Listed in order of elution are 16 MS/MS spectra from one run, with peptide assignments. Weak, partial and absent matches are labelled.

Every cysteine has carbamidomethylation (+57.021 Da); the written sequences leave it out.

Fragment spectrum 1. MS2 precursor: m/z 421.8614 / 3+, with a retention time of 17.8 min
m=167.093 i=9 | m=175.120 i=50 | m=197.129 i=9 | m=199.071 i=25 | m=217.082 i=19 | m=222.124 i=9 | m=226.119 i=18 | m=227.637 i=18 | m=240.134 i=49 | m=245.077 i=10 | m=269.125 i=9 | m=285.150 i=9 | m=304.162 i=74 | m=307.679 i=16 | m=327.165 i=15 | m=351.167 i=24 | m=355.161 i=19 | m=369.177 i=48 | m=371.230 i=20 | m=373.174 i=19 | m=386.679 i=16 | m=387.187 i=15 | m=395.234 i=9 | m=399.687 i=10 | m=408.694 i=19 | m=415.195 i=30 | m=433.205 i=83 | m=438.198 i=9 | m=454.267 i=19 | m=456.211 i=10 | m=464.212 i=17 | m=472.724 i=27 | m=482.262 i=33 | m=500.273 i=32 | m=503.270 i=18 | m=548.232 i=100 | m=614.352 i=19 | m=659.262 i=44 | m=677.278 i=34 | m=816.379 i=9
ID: EKEISEDEER, secure, 99%
Fragment matches: {"y1": 175.120, "y2": 304.162, "y3": 433.205, "y4": 548.232, "y5": 677.278, "b3": 387.187, "b4": 500.273, "y3-18": 415.195, "y5-18": 659.262, "b2-18": 240.134, "b3-18": 369.177, "b4-18": 482.262, "b5-18(2+)": 285.150, "internal SE-18": 199.071, "internal SE": 217.082, "internal ED": 245.077, "internal KEI": 371.230}

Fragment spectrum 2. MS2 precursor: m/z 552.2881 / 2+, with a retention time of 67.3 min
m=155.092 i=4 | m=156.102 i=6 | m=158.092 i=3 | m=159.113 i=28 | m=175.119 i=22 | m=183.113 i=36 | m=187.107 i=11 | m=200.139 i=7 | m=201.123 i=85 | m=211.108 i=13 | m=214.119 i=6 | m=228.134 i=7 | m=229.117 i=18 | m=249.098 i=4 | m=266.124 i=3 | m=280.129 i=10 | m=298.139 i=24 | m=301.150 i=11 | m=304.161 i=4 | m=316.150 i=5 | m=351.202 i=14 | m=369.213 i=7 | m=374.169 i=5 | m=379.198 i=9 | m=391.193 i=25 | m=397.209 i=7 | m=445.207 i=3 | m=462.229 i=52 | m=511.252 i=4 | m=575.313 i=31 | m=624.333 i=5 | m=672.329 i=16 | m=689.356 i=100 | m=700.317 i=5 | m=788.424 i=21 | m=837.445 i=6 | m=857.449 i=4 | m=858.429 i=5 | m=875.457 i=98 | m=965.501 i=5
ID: EVSVNLASER, secure, 99%
Fragment matches: {"y1": 175.119, "y2": 304.161, "y3": 391.193, "y4": 462.229, "y5": 575.313, "y6": 689.356, "y7": 788.424, "y8": 875.457, "b2": 229.117, "b3": 316.150, "y1-17": 158.092, "y3-17": 374.169, "y4-17": 445.207, "y6-17": 672.329, "y8-18": 857.449, "y8-17": 858.429, "b2-18": 211.108, "b3-18": 298.139, "b4-18": 397.209, "b5-18": 511.252, "b6-18": 624.333, "a2": 201.123, "internal VS-28": 159.113, "internal VS": 187.107, "internal NL-28": 200.139, "internal VN": 214.119, "internal NL": 228.134, "internal SVN": 301.150}

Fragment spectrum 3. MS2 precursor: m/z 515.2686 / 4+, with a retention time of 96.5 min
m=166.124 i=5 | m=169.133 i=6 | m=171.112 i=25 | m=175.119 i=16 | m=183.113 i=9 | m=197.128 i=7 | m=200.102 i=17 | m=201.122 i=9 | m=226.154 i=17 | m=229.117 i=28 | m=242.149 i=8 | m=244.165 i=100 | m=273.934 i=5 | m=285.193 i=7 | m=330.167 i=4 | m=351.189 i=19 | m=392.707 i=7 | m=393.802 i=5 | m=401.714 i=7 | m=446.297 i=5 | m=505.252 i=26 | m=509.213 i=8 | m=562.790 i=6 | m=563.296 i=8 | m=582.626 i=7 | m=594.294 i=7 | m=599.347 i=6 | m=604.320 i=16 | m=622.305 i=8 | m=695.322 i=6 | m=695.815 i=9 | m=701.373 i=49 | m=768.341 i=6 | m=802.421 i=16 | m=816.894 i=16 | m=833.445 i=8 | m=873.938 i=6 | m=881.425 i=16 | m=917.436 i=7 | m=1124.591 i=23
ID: AAGLLDQQHPGHSFGANIPK, probable, 90%
Fragment matches: {"y2": 244.165, "y6": 599.347, "y8": 833.445, "y11": 1124.591, "y11(2+)": 562.790, "y15(2+)": 816.894, "y16(3+)": 582.626, "b3": 200.102, "y2-18": 226.154, "b9-17": 917.436, "internal AGL": 242.149}
Further peaks fit a co-eluting peptide: LDTPVSGWR [z=2] - y1 175.119, b2 229.117, b3 330.167, y4 505.252, y5 604.320, y6 701.373, y7 802.421

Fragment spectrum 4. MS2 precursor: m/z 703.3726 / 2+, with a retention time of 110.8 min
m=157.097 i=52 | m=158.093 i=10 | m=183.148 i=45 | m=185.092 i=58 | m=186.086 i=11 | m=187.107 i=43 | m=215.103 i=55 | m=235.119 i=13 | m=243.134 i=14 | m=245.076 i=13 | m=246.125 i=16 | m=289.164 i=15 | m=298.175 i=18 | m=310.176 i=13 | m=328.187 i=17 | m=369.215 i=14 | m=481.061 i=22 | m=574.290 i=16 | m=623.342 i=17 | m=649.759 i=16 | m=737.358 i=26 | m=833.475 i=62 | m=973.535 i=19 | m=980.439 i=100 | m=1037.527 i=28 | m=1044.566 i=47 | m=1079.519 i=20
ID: SPIAGM[Oxidation]PILEAYK, secure, 99%
Fragment matches: {"y2": 310.176, "y5": 623.342, "y7": 833.475, "y9": 1037.527, "b2": 185.092, "b3": 298.175, "b4": 369.215, "y9-64": 973.535, "y10-64": 1044.566, "a2": 157.097}

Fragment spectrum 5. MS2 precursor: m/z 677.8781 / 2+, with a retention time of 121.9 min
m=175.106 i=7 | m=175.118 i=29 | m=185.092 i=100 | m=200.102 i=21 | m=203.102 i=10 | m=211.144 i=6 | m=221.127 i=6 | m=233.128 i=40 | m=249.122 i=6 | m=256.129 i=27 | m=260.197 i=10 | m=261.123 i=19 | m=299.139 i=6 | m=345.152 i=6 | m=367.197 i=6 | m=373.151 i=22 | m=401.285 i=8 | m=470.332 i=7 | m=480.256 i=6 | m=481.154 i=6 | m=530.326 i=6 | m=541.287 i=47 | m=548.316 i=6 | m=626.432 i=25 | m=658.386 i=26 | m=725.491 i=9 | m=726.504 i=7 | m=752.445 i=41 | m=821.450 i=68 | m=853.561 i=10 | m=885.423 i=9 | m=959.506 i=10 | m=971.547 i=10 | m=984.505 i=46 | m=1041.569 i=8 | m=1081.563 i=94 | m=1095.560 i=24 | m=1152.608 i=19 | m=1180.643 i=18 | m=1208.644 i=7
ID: [Gln->pyro-Glu]-QNFEQVRPLLK, secure, 99%
Fragment matches: {"y2": 260.197, "y4": 470.332, "y5": 626.432, "y6": 725.491, "y7": 853.561, "b3": 373.151, "b7": 885.423, "b9": 1095.560, "b10": 1208.644, "a3": 345.152, "a10": 1180.643}
Further peaks fit a co-eluting peptide: TTAPYYQEILR [z=2] - y1 175.118, b2 203.102, y3 401.285, y4 530.326, y5 658.386, y6 821.450, y8 1081.563, y9 1152.608

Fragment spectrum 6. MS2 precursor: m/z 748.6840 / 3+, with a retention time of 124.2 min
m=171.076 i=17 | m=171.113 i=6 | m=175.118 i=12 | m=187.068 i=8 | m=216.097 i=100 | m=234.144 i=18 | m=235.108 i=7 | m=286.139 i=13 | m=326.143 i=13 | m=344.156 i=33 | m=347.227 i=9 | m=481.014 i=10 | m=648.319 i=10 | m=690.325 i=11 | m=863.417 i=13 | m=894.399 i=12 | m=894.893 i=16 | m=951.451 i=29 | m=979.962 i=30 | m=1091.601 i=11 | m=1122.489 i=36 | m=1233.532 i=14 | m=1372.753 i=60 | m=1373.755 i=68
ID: SGAAGIDFFKQGDSGSAADDLSK, probable, 90%
Fragment matches: {"y2": 234.144, "y3": 347.227, "y6": 648.319, "y9": 863.417, "y12": 1122.489, "y17(2+)": 894.399, "b3": 216.097, "b5": 344.156, "y13-17": 1233.532, "b5-18": 326.143, "internal GI": 171.113, "internal GID": 286.139}

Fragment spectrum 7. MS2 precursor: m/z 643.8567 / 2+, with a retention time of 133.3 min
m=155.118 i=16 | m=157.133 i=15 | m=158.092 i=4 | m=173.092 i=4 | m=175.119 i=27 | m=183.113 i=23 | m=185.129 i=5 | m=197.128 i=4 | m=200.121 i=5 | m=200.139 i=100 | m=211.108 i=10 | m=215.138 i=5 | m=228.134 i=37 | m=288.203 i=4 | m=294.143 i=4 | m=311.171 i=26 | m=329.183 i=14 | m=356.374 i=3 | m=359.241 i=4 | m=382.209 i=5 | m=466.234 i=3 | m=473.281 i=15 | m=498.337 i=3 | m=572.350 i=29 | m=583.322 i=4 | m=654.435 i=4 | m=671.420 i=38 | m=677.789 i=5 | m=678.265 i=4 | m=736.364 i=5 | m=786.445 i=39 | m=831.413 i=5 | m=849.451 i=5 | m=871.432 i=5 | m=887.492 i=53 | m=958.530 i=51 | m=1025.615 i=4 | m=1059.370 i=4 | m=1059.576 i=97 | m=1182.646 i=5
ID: NLTATDVVNAIR, secure, 99%
Fragment matches: {"y1": 175.119, "y2": 288.203, "y3": 359.241, "y4": 473.281, "y5": 572.350, "y6": 671.420, "y7": 786.445, "y8": 887.492, "y9": 958.530, "y10": 1059.576, "b2": 228.134, "b3": 329.183, "y1-17": 158.092, "b2-17": 211.108, "b3-18": 311.171, "b4-18": 382.209, "a2": 200.139, "internal AI-28": 157.133, "internal TA": 173.092, "internal AI": 185.129, "internal LT-18": 197.128, "internal LT": 215.138}

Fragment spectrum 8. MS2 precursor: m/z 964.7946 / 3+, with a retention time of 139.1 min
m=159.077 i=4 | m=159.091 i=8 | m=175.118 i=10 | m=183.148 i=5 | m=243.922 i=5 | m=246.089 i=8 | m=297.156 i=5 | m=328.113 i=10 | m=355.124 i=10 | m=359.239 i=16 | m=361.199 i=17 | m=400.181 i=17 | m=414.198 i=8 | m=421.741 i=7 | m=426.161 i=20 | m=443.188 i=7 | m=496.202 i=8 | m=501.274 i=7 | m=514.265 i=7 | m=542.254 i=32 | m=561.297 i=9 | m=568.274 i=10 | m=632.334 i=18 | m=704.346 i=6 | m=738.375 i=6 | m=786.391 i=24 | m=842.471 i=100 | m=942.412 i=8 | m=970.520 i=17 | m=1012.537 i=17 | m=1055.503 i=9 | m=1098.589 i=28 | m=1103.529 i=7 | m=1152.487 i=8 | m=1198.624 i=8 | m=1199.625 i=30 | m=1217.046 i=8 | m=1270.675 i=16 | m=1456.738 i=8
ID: QAGDAVPSSQPAPDDWATGAQPLASDALR, probable, 90%
Fragment matches: {"y1": 175.118, "y3": 359.239, "y5": 561.297, "y6": 632.334, "y8": 842.471, "y8(2+)": 421.741, "y9": 970.520, "y11": 1098.589, "y12": 1199.625, "y13": 1270.675, "y14": 1456.738, "y15(2+)": 786.391, "b5": 443.188, "b6": 542.254, "b4-17": 355.124, "b5-17": 426.161, "internal TG": 159.077, "internal QPA": 297.156, "internal PDD": 328.113, "internal PSSQ": 400.181, "internal PAPDD": 496.202, "internal PSSQPA": 568.274, "Imm-W": 159.091}

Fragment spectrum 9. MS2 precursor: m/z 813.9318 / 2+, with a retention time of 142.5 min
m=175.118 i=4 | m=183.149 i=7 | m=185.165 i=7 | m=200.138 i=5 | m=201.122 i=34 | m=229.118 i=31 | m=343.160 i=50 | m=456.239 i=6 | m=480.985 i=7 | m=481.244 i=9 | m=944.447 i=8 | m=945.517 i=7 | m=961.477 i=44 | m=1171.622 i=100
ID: DLNIPIPNNGYLQR, probable, 90%
Fragment matches: {"y1": 175.118, "y8": 961.477, "y8(2+)": 481.244, "y10": 1171.622, "b2": 229.118, "b3": 343.160, "b4": 456.239, "y8-17": 944.447, "a2": 201.122}

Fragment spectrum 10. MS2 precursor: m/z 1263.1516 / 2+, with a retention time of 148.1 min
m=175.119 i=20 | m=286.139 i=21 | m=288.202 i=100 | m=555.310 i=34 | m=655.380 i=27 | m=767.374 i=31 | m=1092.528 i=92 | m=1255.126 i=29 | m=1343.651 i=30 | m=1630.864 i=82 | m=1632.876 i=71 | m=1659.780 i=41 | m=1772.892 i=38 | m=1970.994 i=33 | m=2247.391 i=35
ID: VVGIDAVVLSTQHNPEVSYNDLR, probable, 90%
Fragment matches: {"y1": 175.119, "y2": 288.202, "y6": 767.374, "y9": 1092.528, "y11": 1343.651, "y14": 1659.780, "y15": 1772.892, "y17": 1970.994, "b6": 555.310, "internal GID": 286.139}

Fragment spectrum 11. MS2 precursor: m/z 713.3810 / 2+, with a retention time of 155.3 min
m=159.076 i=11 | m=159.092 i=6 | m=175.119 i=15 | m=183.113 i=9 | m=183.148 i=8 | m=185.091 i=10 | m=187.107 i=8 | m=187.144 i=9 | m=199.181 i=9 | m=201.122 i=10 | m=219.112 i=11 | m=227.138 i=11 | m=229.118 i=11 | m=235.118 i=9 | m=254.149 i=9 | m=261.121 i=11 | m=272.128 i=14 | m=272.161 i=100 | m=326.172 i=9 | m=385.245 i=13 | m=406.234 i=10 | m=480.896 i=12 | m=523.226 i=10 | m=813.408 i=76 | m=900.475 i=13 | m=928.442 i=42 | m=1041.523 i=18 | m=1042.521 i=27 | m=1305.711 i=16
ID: TGLLIDPYFSATK, secure, 99%
Fragment matches: {"y4": 406.234, "y7": 813.408, "y8": 928.442, "y9": 1041.523, "b2": 159.076, "b3": 272.161, "b4": 385.245, "b3-18": 254.149, "internal ID-28": 201.122, "internal ID": 229.118, "internal PY": 261.121, "internal IDP": 326.172}

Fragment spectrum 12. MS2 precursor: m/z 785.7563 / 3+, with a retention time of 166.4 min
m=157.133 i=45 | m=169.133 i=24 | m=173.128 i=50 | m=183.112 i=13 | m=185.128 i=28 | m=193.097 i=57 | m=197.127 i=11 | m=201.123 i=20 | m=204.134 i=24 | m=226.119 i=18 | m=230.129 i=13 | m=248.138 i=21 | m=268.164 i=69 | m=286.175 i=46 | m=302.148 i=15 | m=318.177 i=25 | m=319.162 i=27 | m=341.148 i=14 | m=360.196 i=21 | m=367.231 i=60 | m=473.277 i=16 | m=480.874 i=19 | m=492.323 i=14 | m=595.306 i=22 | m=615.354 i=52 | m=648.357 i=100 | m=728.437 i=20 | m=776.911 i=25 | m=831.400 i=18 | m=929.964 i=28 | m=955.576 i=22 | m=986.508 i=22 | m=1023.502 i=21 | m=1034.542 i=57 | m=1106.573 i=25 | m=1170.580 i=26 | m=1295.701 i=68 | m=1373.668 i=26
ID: ALTVLGLSGAVSHDPSAALYIDGK, probable, 90%
Fragment matches: {"y2": 204.134, "y3": 319.162, "y5": 595.306, "y10": 1034.542, "y13": 1373.668, "b2": 185.128, "b3": 286.175, "b3-18": 268.164, "b4-18": 367.231, "a2": 157.133}

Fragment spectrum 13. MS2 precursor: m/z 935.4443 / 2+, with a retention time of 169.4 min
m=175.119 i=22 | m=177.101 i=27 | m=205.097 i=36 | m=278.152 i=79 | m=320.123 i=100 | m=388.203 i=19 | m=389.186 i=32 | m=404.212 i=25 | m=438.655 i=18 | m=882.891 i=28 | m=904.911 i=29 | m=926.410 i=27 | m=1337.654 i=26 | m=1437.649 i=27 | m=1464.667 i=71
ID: GFDLEDFRDQLQQMK, probable, 90%
Fragment matches: {"y2": 278.152, "b2": 205.097, "b3": 320.123, "b12": 1464.667, "y3-18": 388.203, "y3-17": 389.186, "a2": 177.101}

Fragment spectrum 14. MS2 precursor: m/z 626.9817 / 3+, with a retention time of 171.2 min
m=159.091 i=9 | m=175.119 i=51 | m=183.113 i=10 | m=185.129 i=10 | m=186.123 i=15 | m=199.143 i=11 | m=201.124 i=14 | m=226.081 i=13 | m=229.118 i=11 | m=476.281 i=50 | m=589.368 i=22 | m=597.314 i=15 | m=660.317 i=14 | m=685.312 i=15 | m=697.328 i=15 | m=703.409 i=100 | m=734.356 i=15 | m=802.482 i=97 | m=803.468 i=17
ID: FCGAEGLENVVNLSTLR, probable, 90%
Fragment matches: {"y1": 175.119, "y4": 476.281, "y5": 589.368, "y6": 703.409, "y7": 802.482, "y3-18(2+)": 186.123, "internal LS-18": 183.113, "internal VV": 199.143, "internal LS": 201.124}

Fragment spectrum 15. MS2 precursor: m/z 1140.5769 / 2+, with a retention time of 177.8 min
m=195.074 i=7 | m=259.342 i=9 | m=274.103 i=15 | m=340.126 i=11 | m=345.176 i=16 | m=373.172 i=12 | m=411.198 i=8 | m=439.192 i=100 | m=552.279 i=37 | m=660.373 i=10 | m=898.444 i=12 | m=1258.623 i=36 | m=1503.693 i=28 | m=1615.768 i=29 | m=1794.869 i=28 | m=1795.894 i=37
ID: [Gln->pyro-Glu]-QGGNVLLLDEPSNDLDVETLR, probable, 90%
Fragment matches: {"y11": 1258.623, "y14": 1615.768, "b4": 340.126, "b5": 439.192, "b6": 552.279, "a5": 411.198}

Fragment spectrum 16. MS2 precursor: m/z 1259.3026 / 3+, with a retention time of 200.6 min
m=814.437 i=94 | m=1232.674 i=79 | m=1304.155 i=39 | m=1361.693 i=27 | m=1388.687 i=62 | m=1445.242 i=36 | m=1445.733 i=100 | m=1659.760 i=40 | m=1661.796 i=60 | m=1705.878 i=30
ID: TTETLNNILGLIDQMQAVDTSGVEPLAHPLEATQR, uncertain, 60%; something unlisted, uncertain, 40%
Fragment matches: {"y7": 814.437, "y11": 1232.674, "y12": 1361.693, "y16": 1705.878, "y26(2+)": 1388.687, "y27(2+)": 1445.242, "y27(2+) M+1": 1445.733}

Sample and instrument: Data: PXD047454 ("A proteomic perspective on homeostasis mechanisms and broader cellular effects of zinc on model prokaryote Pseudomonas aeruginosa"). Biological source: Pseudomonas aeruginosa PAO1. Proteomic study of how zinc availability affects Pseudomonas aeruginosa, comparing cultures grown in M9 minimal medium with or without 14.2 µM added Zn2+. Strain MPAO1 and a cntM knockout unable to make the zinc-complexing metabolite pseudopaline were used, with biological triplicates analysed by both DDA and DIA. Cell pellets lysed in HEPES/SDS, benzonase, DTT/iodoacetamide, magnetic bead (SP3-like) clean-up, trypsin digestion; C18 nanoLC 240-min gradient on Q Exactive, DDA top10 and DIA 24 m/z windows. Sample conditions: material: cells; medium: M9 minimal medium; time: 16 h (mid-log phase). Proteins were digested with trypsin. Analysis was carried out on Q Exactive.